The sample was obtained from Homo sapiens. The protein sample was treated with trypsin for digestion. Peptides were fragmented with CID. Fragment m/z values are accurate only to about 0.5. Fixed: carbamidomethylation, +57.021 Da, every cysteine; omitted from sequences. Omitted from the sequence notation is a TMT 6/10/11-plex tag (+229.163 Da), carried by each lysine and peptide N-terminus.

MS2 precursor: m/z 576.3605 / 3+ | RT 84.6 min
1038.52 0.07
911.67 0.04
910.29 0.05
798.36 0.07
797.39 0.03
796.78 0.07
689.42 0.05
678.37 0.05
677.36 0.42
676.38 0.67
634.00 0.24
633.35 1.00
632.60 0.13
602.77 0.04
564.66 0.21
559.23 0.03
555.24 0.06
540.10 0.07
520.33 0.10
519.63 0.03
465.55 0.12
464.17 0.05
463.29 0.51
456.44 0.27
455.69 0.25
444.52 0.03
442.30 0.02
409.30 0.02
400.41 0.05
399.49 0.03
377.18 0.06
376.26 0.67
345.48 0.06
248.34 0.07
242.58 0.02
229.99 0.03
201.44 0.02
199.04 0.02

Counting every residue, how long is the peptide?
11 amino acid residues.

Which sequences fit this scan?
IPEDILQLLSK, probability 0.98

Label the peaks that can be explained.
376.26: y1
377.18: y1 isotope
400.41: y5-H2O(2+)
409.30: y5(2+)
455.69: b6(2+)
463.29: y2
464.17: y2 isotope
465.55: y6(2+)
559.23: y3-NH3
633.35: b9(2+)
676.38: b10(2+)
689.42: y4
797.39: b5
1038.52: b7

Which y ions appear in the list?
y1, y2, y4, y5 and y6.

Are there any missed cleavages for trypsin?
None present.

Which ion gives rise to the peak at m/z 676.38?
The m/z 676.38 peak is b10(2+), meaning the first 10 residues (IPEDILQLLS), charge 2+.